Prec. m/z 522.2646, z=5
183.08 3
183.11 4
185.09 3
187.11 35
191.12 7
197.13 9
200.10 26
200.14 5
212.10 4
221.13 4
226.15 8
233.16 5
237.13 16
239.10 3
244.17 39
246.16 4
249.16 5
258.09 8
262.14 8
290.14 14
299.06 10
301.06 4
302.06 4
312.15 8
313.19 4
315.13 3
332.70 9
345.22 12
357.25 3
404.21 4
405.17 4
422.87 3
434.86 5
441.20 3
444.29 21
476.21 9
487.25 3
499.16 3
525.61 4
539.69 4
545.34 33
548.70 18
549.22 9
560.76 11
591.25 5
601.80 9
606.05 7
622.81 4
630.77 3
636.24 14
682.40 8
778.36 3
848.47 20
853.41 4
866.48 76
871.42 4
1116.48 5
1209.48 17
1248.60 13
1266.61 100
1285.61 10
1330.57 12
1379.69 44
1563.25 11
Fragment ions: 183.11 b3-H2O^2, 246.16 y2, 312.15 int PVD, 313.19 int LAQ, 332.70 y6-H2O^2, 345.22 y3, 441.20 int PVDE, 444.29 y4, 525.61 y14^3, 545.34 y5, 682.40 y6, 848.47 y8-H2O, 866.48 y8, 1330.57 b10
Plausible peptides:
1. K(cm)PVDEYKDC(cam)HLAQVPSHTVVAR (prob. 0.25)
2. KPVDEYK(cm)DC(cam)HLAQVPSHTVVAR (prob. 0.15)
3. something else (prob. 0.60)

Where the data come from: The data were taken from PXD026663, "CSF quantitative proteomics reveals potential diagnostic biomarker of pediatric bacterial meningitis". The sample originates from Homo sapiens. Sample details: material: cerebrospinal fluid. The digestion used trypsin. For these measurements the instrument was Q Exactive. The software merged each recognised isotope cluster into one peak at charge 1.